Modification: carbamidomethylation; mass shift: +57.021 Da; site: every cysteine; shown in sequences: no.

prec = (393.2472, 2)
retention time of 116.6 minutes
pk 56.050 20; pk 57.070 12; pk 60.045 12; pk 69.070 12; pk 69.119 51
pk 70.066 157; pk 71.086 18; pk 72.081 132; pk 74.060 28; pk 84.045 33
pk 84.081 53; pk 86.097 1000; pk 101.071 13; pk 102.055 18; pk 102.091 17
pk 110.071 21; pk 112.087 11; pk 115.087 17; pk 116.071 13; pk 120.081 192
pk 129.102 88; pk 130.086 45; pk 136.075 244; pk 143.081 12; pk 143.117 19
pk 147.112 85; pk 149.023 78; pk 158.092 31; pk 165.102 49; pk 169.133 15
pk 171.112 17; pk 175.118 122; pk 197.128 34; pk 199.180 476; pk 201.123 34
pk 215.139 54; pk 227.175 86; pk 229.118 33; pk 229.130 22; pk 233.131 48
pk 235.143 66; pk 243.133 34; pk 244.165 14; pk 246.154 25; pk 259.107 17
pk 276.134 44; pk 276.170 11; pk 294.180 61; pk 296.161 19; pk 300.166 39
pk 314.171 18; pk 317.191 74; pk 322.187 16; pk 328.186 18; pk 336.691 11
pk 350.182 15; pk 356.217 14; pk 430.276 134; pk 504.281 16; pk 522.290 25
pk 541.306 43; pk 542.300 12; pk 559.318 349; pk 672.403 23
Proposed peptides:
- LIEIAAR | medium
- LLEIAAR | very low
Precursor neutral mass: 784.480 Da
Fragment ions, assuming the first:
175.118	y1 +R
246.154	y2 +A
317.191	y3 +A
430.276	y4 +I
559.318	y5 +E
672.403	y6 +I
227.175	b2 +LI
356.217	b3 +E
158.092	y1-17
229.130	y2-17
300.166	y3-17
541.306	y5-18
199.180	a2
115.087	int AA-28
143.081	int AA
215.139	int IE-28
243.133	int IE
296.161	int EIA-18
314.171	int EIA
84.045	Imm-E-18
86.097	Imm-L/I
102.055	Imm-E
112.087	Imm-R-17

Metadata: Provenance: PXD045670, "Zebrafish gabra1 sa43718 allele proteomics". The sample analysed here came from Danio rerio. Proteomics of whole brain homogenates from zebrafish larvae carrying the gabra1 sa43718 nonsense allele compared with wildtype siblings. Pools of nine brains per genotype with two biological replicates were analysed to find proteins with abnormal expression after loss of gabra1 function. The sample: material: whole brain homogenate. The digestion used trypsin. Instrument: Q Exactive.